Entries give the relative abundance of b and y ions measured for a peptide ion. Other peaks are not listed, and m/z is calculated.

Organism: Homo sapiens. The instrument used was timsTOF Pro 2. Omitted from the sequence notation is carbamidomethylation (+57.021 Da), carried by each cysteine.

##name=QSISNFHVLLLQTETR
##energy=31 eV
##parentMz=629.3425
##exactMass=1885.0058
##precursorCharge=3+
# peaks
1072.6361 54 = y9+
973.5677 67 = y8+
913.4526 38 = b8+
879.4809 45 = y15++
860.4836 15 = y7+
835.9648 68 = y14++
779.4229 73 = y13++
747.3995 40 = y6+
735.9068 52 = y12++
634.3155 99 = y5+
605.3511 64 = y10++
513.7720 57 = b9++
506.2569 100 = y4+
416.2140 6 = b4+
405.2092 90 = y3+
374.2034 80 = y6++
329.1819 34 = b3+
276.1666 6 = y2+
216.0979 38 = b2+
$$$$

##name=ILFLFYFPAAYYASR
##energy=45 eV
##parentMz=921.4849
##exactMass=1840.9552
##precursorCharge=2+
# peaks
1580.8188 4 = b13+
1468.7260 24 = y12+
1355.6418 25 = y11+
1208.5735 52 = y10+
1045.5101 100 = y9+
944.5280 14 = b7+
898.4418 84 = y8+
801.3890 33 = y7+
797.4597 50 = b6+
730.3519 15 = y6+
659.3148 30 = y5+
634.3963 63 = b5+
496.2514 22 = y4+
487.3279 37 = b4+
374.2438 88 = b3+
$$$$

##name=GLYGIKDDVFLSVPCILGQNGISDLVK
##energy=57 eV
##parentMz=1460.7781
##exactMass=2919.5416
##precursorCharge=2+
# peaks
1513.8043 44 = y14+
1407.7518 9 = b13+
1308.6835 76 = b12+
1221.6514 10 = b11+
1108.5674 42 = b10+
1030.5527 27 = y10+
961.4989 60 = b9+
862.4305 41 = b8+
632.3766 53 = b6+
391.1976 100 = b4+
$$$$

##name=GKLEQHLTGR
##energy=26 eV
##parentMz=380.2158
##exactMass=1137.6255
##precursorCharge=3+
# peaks
840.4323 49 = y7+
711.3896 26 = y6+
693.3679 34 = b6+
583.3311 56 = y5+
477.2618 36 = y8++
446.2722 60 = y4+
347.1876 100 = b6++
333.1881 48 = y3+
292.1692 44 = y5++
$$$$

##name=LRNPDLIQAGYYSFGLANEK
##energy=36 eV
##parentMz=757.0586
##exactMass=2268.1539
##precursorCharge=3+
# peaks
1319.6266 16 = y12+
1248.5895 12 = y11+
1241.6637 30 = b11+
1191.5681 26 = y10+
1078.6003 50 = b10+
1028.5048 44 = y9+
1021.5789 28 = b9+
950.5418 41 = b8+
865.4414 30 = y8+
848.4281 49 = b15++
822.4832 68 = b7+
778.4094 6 = y7+
709.3992 71 = b6+
631.3409 100 = y6+
621.3355 62 = b11++
596.3151 82 = b5+
574.3195 35 = y5+
475.7745 64 = b8++
461.2354 56 = y4+
355.2032 43 = b6++
270.1924 45 = b2+
$$$$

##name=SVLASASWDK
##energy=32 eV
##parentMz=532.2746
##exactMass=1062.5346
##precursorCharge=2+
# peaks
877.4414 78 = y8+
764.3574 75 = y7+
693.3203 84 = y6+
606.2882 98 = y5+
535.2511 44 = y4+
448.2191 100 = y3+
371.2289 63 = b4+
262.1397 42 = y2+
$$$$

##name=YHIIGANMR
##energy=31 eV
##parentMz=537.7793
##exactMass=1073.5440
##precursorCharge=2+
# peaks
774.4291 100 = y7+
661.3450 71 = y6+
655.3562 23 = b6+
548.2609 34 = y5+
414.2136 49 = b3+
301.1295 60 = b2+
$$$$

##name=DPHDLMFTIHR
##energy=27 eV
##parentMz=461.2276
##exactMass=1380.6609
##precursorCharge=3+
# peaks
1032.5295 25 = y8+
957.4135 16 = b8+
917.5026 27 = y7+
856.3658 13 = b7+
804.4185 14 = y6+
709.2974 20 = b6+
673.3780 65 = y5+
585.2979 46 = y9++
578.2569 100 = b5+
526.3096 59 = y4+
465.1729 20 = b4+
459.2549 25 = y7++
425.2619 21 = y3+
402.7129 51 = y6++
350.1459 18 = b3+
312.1779 43 = y2+
233.0901 32 = b4++
$$$$

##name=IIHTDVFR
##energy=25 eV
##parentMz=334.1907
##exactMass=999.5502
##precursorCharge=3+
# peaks
774.3893 18 = y6+
637.3304 100 = y5+
580.3090 21 = b5+
536.2827 19 = y4+
465.2820 25 = b4+
444.2403 22 = y7++
421.2558 29 = y3+
387.6983 48 = y6++
364.2343 19 = b3+
322.1874 37 = y2+
$$$$

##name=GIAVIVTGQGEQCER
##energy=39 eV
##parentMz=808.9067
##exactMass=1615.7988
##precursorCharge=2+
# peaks
1446.7006 46 = y13+
1163.5110 82 = y10+
1064.4425 23 = y9+
963.3949 43 = y8+
906.3734 99 = y7+
711.4399 76 = b8+
592.2508 45 = y4+
454.3024 100 = b5+
$$$$

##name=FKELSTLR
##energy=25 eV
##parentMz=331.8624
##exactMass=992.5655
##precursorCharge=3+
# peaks
846.5043 2 = y7+
718.4094 23 = y6+
589.3668 18 = y5+
476.2827 19 = y4+
405.2133 41 = b3+
389.2507 41 = y3+
288.2030 100 = y2+
276.1707 34 = b2+
259.6523 2 = b4++
$$$$

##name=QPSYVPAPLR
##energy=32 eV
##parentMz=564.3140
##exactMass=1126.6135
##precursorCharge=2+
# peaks
999.5622 34 = y9+
902.5094 61 = y8+
815.4774 18 = y7+
652.4141 27 = y6+
575.2824 47 = b5+
553.3456 100 = y5+
456.2929 60 = y4+
385.2558 84 = y3+
$$$$

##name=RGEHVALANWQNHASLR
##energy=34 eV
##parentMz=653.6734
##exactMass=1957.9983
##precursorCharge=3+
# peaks
1513.7407 7 = b13+
1380.7131 38 = y12+
1376.6818 37 = b12+
948.5010 68 = b9+
836.4086 51 = b15++
834.4581 29 = b8+
825.4326 22 = y7+
697.3740 71 = y6+
650.3369 67 = b6+
631.8231 74 = b11++
598.7996 64 = y10++
583.3311 62 = y5+
567.7938 80 = b10++
563.2811 77 = y9++
480.2314 60 = b4+
446.2722 67 = y4+
382.2141 100 = b7++
375.2350 67 = y3+
349.1906 82 = y6++
343.1725 44 = b3+
325.6721 98 = b6++
290.1535 90 = b5++
$$$$

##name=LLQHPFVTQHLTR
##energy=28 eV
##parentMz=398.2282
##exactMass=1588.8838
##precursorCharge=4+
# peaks
1098.6055 39 = y9+
1001.5527 24 = y8+
854.4843 96 = y7+
755.4159 62 = y6+
654.3682 62 = y5+
549.8064 100 = y9++
526.3096 60 = y4+
389.2507 32 = y3+
$$$$